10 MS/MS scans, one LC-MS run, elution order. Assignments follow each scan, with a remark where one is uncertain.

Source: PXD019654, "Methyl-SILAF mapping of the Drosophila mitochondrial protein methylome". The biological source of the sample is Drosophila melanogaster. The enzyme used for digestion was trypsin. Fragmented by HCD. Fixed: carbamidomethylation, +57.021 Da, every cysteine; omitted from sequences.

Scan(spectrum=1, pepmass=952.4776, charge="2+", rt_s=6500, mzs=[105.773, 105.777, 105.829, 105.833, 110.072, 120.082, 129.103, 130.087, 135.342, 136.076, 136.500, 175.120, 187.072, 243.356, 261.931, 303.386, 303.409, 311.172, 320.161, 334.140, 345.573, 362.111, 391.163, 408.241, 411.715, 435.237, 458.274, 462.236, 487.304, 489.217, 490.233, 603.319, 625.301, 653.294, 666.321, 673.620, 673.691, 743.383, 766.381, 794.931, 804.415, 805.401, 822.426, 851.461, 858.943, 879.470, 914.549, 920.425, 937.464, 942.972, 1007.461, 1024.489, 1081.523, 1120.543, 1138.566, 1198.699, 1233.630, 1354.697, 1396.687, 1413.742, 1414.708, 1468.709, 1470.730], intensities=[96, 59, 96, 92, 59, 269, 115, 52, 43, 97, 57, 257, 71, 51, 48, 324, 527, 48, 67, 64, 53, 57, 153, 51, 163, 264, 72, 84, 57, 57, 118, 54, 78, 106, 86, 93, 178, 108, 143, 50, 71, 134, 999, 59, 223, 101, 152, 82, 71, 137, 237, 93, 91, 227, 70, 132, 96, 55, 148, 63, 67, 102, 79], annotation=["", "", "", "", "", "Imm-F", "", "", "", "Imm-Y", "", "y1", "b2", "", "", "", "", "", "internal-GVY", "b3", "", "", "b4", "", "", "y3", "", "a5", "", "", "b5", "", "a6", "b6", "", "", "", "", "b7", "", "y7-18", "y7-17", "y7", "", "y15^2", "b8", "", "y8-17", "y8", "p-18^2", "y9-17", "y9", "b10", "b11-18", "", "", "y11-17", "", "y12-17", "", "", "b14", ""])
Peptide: GEFGVYLISDGSSRPYR selected as M+1 (0.99)
Mods: none
Monoisotopic mass: 1901.9272 Da
Cleavages seen: 11 of 16
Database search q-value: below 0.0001
Source protein: Complex I-49kD (ND-49, Q9V4E0)
Protein's organism: Drosophila melanogaster

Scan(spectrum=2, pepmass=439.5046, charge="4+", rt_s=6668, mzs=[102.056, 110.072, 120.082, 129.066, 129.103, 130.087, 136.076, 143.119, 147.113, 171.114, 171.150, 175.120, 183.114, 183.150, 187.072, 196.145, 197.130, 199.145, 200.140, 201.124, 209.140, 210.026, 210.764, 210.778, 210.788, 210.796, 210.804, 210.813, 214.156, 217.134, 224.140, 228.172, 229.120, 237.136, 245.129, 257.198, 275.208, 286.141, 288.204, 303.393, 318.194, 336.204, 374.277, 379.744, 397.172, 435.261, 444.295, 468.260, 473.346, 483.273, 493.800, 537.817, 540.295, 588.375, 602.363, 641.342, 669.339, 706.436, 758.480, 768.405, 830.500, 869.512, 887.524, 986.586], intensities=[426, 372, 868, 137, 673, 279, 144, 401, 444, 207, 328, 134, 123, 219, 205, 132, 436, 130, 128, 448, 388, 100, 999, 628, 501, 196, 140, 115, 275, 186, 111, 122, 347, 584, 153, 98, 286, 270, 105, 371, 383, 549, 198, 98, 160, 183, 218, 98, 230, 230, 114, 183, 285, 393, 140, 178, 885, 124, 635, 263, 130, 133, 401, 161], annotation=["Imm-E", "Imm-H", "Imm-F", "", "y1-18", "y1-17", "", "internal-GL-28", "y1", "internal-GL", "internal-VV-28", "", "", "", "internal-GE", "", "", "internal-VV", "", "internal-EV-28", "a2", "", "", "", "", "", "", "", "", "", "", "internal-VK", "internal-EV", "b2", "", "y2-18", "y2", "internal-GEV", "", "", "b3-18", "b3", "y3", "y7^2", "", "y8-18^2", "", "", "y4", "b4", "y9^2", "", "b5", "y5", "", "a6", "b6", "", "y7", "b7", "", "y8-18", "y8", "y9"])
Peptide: HVVFGEVVEGLDVVKK selected as M+1 (0.99)
Mods: none
Monoisotopic mass: 1752.9774 Da
Cleavages seen: 13 of 15
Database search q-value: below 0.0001

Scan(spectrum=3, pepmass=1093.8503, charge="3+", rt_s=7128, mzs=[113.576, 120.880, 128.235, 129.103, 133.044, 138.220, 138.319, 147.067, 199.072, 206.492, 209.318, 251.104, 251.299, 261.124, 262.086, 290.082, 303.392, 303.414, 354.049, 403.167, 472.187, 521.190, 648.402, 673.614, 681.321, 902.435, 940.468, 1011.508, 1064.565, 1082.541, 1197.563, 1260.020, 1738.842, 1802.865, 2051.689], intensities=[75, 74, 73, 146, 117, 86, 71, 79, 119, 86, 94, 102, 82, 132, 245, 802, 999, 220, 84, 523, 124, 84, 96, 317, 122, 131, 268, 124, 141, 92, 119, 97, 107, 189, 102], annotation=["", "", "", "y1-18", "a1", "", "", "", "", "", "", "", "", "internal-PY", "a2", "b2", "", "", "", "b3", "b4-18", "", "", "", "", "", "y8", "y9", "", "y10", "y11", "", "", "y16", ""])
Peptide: CELSSSQQTDINLPYLTMDAAGPQHM(ox)NLK selected as M+1 (0.85)
Mods: oxidation on M26
Monoisotopic mass: 3277.5053 Da
Cleavages seen: 7 of 28
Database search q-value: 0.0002
Source protein: Heat shock 70 kDa protein cognate 5 (Hsc70-5, P29845)
Protein's organism: Drosophila melanogaster

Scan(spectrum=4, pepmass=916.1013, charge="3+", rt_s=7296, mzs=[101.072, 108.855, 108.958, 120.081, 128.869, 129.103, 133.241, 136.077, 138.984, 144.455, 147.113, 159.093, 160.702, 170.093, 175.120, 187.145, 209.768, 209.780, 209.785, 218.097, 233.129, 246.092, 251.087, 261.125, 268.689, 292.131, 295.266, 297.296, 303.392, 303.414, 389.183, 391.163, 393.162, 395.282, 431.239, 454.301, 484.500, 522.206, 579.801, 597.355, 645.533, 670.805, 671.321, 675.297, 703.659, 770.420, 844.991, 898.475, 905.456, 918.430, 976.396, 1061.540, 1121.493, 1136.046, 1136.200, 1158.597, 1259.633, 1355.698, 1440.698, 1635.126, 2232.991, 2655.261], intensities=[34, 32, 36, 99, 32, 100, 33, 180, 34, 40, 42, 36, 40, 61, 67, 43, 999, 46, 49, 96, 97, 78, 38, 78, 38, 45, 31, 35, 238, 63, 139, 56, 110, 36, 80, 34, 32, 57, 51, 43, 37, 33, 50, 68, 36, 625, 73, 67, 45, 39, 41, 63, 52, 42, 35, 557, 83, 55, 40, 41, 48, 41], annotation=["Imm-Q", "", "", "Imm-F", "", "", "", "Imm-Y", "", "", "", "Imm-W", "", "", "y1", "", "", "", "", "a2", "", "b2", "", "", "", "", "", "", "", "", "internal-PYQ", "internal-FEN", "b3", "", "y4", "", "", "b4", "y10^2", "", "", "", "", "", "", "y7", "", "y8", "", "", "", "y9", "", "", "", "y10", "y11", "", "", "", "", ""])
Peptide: NMFENPGW(ox)TTQYTPYQPEIAQGR selected as M+2 (0.70); else NMFENP(ox)GWTTQYTPYQPEIAQGR selected as M+2 (0.20)
Source protein: Glycine cleavage system P protein (Gldc, Q9VH09)
Protein's organism: Drosophila melanogaster

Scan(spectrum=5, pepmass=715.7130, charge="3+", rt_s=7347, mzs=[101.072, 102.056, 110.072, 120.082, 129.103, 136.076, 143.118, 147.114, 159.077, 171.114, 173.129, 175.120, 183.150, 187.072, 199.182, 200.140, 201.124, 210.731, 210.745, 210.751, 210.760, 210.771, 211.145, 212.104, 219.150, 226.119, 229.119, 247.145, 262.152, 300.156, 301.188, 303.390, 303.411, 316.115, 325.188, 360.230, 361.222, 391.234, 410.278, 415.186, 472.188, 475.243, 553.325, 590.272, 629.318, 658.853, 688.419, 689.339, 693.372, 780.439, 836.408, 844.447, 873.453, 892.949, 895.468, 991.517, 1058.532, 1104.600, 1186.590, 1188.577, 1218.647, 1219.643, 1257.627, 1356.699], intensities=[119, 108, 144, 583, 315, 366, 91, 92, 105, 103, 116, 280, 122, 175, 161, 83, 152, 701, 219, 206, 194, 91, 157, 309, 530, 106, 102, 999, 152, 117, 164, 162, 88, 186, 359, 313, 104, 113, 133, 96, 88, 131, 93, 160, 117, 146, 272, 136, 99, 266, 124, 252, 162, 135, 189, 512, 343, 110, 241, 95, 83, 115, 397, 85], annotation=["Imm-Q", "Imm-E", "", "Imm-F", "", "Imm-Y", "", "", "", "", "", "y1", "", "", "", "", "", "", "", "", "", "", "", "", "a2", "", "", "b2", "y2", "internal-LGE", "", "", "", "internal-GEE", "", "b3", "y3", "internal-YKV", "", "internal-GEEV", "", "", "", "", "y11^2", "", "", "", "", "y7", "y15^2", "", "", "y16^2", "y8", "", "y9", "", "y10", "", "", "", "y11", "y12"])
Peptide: VFILGEEVAQYDGAYKVSR selected as M+1 (0.99)
Mods: none
Monoisotopic mass: 2143.0950 Da
Cleavages seen: 12 of 18
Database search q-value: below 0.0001
Source protein: Pyruvate dehydrogenase E1 component subunit beta, mitochondrial (Pdhb, Q7K5K3)
Protein's organism: Drosophila melanogaster

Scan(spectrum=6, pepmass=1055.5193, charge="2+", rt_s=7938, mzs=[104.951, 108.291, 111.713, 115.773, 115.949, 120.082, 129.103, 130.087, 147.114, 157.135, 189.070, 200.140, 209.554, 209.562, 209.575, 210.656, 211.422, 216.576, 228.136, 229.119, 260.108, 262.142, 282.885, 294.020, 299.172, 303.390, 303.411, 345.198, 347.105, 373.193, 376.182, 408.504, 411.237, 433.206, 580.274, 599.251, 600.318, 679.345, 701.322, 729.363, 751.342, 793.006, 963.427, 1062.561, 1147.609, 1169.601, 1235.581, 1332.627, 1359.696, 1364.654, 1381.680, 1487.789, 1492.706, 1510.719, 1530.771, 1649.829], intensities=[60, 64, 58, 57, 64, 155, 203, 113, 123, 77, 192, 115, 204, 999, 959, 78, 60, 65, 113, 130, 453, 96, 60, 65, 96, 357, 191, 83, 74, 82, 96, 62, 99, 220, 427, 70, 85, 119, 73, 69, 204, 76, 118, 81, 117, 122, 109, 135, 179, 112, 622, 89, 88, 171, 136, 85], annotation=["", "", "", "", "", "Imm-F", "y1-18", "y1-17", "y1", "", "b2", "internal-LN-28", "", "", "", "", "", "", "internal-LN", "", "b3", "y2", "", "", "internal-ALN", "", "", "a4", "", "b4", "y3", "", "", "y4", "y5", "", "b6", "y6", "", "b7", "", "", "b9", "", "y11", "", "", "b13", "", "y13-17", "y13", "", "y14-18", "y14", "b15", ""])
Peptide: GMALNLEPDNVGVVVFGNDK with a sodium ion in place of a proton (+21.982 Da) (unlocalised) (0.90)
Source protein: ATP synthase subunit alpha, mitochondrial (blw, P35381)
Protein's organism: Drosophila melanogaster

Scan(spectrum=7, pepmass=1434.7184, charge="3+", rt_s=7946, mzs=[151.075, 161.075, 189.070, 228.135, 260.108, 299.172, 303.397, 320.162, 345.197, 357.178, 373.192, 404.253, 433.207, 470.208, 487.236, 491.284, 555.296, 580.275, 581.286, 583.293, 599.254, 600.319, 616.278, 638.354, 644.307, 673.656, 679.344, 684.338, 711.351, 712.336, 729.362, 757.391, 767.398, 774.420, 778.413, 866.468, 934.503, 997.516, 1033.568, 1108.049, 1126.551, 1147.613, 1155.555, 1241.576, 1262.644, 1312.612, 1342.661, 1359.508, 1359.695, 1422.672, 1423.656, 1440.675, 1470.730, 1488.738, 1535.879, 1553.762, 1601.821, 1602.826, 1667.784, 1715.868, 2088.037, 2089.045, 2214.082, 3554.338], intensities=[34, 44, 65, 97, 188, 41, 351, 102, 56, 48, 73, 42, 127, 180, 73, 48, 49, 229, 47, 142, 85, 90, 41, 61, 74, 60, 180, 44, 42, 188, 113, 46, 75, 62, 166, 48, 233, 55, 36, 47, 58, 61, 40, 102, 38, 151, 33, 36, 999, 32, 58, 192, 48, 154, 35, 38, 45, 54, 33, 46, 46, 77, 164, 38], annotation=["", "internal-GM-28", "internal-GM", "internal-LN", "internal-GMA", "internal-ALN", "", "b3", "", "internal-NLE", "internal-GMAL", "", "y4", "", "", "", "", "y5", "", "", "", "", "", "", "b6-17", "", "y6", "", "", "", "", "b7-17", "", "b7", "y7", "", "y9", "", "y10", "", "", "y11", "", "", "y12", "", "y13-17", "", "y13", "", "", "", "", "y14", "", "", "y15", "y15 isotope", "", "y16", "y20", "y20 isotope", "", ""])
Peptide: VYGLNNIQADEM(ox)VEFSSGLKGMALNLEPDNVGVVVFGNDK selected as M+3 (0.70); else VYGLNNIQADEMVEFSSGLKGM(ox)ALNLEPDNVGVVVFGNDK selected as M+3 (0.10)
Source protein: ATP synthase subunit alpha, mitochondrial (blw, P35381)
Protein's organism: Drosophila melanogaster

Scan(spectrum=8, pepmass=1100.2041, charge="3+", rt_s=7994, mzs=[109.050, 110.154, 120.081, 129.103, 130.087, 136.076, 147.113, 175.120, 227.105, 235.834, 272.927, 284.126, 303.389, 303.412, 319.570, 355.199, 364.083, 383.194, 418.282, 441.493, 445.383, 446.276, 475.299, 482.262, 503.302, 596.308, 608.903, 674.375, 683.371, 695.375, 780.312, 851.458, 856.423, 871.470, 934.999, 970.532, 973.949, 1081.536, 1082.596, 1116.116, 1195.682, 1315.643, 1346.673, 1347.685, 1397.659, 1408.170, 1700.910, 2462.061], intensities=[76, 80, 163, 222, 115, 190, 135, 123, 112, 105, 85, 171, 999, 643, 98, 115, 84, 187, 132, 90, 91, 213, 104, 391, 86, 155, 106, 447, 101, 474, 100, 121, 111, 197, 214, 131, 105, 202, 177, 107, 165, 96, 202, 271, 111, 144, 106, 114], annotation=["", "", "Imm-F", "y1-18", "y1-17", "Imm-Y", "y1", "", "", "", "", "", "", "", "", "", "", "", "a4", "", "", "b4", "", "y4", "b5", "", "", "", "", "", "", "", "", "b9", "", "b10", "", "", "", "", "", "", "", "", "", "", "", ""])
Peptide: KGFIGPGVDVPAPDMGTGEREMSWIADTYAK selected as M+3 (0.60)

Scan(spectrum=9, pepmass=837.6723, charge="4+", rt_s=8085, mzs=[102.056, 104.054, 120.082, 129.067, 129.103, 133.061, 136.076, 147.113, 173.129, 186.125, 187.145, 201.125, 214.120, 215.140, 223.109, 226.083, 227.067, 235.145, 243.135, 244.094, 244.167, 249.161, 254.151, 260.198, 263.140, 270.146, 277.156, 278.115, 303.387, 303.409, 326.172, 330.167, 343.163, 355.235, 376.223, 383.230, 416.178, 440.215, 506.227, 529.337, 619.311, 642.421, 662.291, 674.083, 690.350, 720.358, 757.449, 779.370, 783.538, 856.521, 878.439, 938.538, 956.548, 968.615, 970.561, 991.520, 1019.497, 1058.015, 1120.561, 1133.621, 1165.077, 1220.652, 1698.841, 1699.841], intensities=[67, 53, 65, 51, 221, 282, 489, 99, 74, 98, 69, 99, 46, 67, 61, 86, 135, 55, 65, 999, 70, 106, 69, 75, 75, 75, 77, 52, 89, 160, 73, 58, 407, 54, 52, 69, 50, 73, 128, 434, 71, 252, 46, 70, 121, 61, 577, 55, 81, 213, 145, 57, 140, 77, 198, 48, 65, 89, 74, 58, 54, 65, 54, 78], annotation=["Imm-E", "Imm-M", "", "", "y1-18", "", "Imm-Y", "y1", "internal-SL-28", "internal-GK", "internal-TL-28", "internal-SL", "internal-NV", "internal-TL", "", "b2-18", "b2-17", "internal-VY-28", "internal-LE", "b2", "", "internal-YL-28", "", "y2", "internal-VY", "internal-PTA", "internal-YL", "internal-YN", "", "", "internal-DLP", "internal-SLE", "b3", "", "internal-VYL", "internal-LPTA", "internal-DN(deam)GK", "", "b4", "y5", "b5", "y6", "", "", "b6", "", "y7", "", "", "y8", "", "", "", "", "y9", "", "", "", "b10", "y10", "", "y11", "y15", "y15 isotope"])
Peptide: DQVYLASLETLDN(deam)GKPYSMSYNVDLPTAIK selected as M+1 (0.75); else DQVYLASLETLDNGKPYSMSYNVDLPTAIK selected as M+2 (0.15)

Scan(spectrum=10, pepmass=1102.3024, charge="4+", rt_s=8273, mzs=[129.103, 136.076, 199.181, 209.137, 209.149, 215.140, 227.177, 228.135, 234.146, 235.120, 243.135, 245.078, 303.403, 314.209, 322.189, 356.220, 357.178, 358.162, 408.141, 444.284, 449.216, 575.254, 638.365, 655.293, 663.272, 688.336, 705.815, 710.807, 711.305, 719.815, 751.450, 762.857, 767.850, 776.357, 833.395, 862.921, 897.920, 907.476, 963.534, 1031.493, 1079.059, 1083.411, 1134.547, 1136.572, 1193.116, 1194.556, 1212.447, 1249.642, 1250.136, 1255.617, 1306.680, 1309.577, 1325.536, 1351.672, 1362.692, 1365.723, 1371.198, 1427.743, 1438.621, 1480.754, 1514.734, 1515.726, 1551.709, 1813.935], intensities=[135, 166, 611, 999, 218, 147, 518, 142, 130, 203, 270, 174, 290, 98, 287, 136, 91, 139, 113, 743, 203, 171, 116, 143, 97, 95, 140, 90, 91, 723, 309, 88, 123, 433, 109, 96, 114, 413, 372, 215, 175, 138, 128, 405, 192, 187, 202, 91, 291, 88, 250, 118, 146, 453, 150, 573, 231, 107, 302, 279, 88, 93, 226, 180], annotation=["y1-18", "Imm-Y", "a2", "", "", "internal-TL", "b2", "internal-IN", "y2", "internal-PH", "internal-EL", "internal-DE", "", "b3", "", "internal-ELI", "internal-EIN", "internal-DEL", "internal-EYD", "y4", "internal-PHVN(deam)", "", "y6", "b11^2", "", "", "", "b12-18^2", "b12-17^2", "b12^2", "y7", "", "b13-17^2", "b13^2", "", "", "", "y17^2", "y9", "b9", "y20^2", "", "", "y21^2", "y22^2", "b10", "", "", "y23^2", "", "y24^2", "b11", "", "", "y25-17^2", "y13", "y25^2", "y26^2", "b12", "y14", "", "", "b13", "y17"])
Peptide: ILSADKNCEYDELIEINLDTLEPHVN(deam)GPFTPDLGHPISK selected as M+1 (0.90)
Mods: deamidation on N26
Monoisotopic mass: 4404.1471 Da
Cleavages seen: 21 of 38
Source protein: Aconitate hydratase, mitochondrial (mAcon1, Q9VIE8)
Protein's organism: Drosophila melanogaster